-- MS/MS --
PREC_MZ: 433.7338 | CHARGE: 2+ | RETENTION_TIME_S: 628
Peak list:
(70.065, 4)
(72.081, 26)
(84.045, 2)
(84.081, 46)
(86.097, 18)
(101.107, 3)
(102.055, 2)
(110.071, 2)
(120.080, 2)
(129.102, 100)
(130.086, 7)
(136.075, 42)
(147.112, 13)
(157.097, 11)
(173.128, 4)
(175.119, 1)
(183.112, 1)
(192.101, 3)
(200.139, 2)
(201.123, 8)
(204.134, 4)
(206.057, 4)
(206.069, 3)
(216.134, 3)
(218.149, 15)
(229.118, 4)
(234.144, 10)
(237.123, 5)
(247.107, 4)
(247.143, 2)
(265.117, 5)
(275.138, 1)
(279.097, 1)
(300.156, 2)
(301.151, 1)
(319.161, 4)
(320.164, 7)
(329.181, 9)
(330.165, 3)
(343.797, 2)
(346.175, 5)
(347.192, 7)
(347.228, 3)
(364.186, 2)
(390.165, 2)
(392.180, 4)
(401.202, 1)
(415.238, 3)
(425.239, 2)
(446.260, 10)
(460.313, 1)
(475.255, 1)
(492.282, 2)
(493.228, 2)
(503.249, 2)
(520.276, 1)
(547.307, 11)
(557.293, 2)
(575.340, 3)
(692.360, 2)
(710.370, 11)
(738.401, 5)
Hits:
1. GVYTVEAK - 0.99
Modified residues: none | Precursor mass error: -1.7 ppm | Cleavages seen: 6 of 7 | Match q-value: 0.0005 | Protein match: Titin (Ttn, A2ASS6) | Position in protein: 29816-29823 | Precursor neutral mass: 865.453 Da
Fragment matches:
72.081 → imm. V
84.045 → imm. E-H2O
84.081 → imm. K-NH3
101.107 → imm. K
102.055 → imm. E
129.102 → a2
130.086 → y1-NH3
136.075 → imm. Y
147.112 → y1
157.097 → b2
200.139 → y2-H2O
201.123 → y2-NH3
218.149 → y2
229.118 → internal VE
237.123 → internal YT-CO
247.107 → internal YT-H2O
265.117 → internal YT
300.156 → internal VEA
320.164 → b3
329.181 → y3-H2O
330.165 → y3-NH3
346.175 → internal VYT-H2O
347.192 → y3
364.186 → internal VYT
401.202 → internal TVEA
446.260 → y4
492.282 → a5
493.228 → internal YTVE
520.276 → b5
547.307 → y5
692.360 → y6-H2O
710.370 → y6
Likely co-fragmented peptide: KYDIISK, charge 2, m/z 433.75; its peaks: y2 234.144, y3 347.228, y4 460.313, y5 575.340, y6 738.401

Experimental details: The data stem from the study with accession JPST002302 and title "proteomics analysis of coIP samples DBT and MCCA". Material from Mus musculus was analysed. The digestion used trypsin. Fragmentation was carried out by HCD, with Q Exactive as the instrument.